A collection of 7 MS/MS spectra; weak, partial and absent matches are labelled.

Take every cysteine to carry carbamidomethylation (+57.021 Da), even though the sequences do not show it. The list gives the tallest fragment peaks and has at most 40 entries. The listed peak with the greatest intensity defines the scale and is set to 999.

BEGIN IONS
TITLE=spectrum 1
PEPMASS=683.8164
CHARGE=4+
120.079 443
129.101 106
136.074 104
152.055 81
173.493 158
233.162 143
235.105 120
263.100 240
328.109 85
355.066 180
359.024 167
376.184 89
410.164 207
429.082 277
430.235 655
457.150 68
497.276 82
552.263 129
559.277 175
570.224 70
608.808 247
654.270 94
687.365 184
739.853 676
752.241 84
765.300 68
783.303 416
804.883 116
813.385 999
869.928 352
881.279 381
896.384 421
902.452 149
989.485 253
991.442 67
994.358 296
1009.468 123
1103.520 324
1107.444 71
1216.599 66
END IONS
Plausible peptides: {"KS(+79.97)EPDDELLFDFLNSSQKEPTGR": "very high, 99%"}
Observed mass: 2731.236 Da
Peak identities: 120.079 immonium F; 235.105 int(FD-CO); 263.100 int(FD); 328.109 int(PDD); 376.184 int(LFD); 410.164 int(FDF); 430.235 y4; 457.150 int(EPDD); 552.263 y10^2; 559.277 y5; 570.224 int(PDDEL); 608.808 y11^2; 654.270 b6-H3PO4; 687.365 y6; 739.853 y13^2; 752.241 b6; 783.303 b7-H3PO4; 804.883 y14-NH3^2; 813.385 y14^2; 869.928 y15^2; 881.279 b7; 896.384 b8-H3PO4; 902.452 y8; 989.485 y9; 994.358 b8; 1009.468 b9-H3PO4; 1103.520 y10; 1107.444 b9; 1216.599 y11

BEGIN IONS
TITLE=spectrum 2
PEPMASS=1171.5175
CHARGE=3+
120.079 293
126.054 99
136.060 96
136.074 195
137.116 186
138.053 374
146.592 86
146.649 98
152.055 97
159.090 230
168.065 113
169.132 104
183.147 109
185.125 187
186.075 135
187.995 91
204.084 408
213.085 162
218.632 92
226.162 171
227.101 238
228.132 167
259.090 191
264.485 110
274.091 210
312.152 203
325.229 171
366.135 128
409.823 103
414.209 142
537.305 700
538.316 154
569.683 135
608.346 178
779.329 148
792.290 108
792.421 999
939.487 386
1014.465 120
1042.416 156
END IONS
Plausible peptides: not identified
Observed mass: 3511.531 Da

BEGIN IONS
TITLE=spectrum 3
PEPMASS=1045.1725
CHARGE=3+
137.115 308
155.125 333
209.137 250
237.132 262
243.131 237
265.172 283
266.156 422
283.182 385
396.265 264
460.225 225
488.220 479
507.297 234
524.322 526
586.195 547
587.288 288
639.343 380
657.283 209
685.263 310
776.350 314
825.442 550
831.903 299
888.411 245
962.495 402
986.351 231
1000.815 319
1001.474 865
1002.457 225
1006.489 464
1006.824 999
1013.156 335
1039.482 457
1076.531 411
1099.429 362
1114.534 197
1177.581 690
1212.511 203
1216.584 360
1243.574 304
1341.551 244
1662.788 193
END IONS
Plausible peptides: no reliable match
Observed mass: 3132.496 Da

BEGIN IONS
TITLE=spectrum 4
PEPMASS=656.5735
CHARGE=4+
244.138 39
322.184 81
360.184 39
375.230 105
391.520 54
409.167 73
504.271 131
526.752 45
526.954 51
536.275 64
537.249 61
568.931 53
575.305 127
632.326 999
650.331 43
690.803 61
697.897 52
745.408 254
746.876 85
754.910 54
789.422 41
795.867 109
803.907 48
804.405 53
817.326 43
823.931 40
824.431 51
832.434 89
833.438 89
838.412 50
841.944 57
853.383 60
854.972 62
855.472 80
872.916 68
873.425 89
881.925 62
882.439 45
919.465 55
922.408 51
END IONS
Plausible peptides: {"SRHSS(+79.97)IS(+79.97)PVRLPLNSSLGAELSR": "very low, 35%", "SRHS(+79.97)SIS(+79.97)PVRLPLNSSLGAELSR": "very low, 30%", "S(+79.97)RHSSIS(+79.97)PVRLPLNSSLGAELSR": "very low, 30%"}
Same sequence; the site is what is uncertain.
Observed mass: 2622.265 Da
Peak identities (top candidate): 244.138 b2; 375.230 y3; 409.167 b7-H3PO4^2; 504.271 y4; 537.249 b5-H3PO4; 568.931 b14^3; 575.305 y5; 632.326 y6; 650.331 b6-H3PO4; 690.803 b11^2; 745.408 y7; 746.876 b13-H3PO4^2; 795.867 b13^2; 803.907 b14-H3PO4^2; 804.405 b14-H3PO4^2 isotope; 817.326 b7-H3PO4; 832.434 y8; 833.438 y8 isotope; 854.972 y16^2; 855.472 y16^2 isotope; 919.465 y9

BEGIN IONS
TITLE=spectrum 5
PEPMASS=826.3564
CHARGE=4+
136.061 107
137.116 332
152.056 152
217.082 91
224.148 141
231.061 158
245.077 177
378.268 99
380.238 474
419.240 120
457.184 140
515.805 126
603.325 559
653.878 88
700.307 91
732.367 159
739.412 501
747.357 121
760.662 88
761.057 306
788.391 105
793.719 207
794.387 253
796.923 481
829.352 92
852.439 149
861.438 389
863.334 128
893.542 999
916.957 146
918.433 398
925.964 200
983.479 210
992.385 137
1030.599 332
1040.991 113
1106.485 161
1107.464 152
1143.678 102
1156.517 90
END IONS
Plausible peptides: {"K(+8.01)SGVSS(+79.97)DNEDDDDEEDGNYLHPSLFASK(+8.01)K(+8.01)": "low, 50%", "K(+8.01)SGVS(+79.97)SDNEDDDDEEDGNYLHPSLFASK(+8.01)K(+8.01)": "low, 40%"}
Same sequence; the site is what is uncertain.
Observed mass: 3301.396 Da
Peak identities (top candidate): 137.116 y1-H2O; 217.082 int(ED-CO); 224.148 b2; 231.061 int(DD); 245.077 int(ED); 378.268 y3; 380.238 b4; 515.805 y9^2; 653.878 y11^2; 739.412 y13^2; 796.923 y14^2; 852.439 y15-H2O^2; 861.438 y15^2; 863.334 b8; 893.542 y8; 916.957 y16-H2O^2; 925.964 y16^2; 983.479 y17^2; 992.385 b9; 1030.599 y9; 1040.991 y18^2; 1143.678 y10

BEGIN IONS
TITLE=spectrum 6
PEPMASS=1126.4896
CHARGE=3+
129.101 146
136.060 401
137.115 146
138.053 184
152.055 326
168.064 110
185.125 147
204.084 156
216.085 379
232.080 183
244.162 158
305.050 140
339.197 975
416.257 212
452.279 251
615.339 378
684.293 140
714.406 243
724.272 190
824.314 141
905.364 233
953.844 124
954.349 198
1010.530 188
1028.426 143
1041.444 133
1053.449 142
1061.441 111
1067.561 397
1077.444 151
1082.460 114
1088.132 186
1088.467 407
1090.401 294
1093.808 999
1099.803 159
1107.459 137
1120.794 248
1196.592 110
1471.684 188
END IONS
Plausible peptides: no reliable match
Observed mass: 3376.447 Da

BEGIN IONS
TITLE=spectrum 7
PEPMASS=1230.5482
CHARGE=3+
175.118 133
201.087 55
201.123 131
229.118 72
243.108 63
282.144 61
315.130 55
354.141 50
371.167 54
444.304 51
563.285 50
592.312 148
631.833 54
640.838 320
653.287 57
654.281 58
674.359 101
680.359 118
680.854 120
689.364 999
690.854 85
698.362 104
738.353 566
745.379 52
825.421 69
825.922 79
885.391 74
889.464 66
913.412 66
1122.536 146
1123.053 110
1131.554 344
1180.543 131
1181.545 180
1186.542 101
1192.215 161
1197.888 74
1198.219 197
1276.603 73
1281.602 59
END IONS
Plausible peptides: no confident match
Observed mass: 3688.623 Da

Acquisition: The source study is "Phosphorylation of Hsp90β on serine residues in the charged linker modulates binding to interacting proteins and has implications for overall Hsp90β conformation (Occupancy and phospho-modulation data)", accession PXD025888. The sample was taken from Homo sapiens. The measurements were made on Orbitrap Fusion.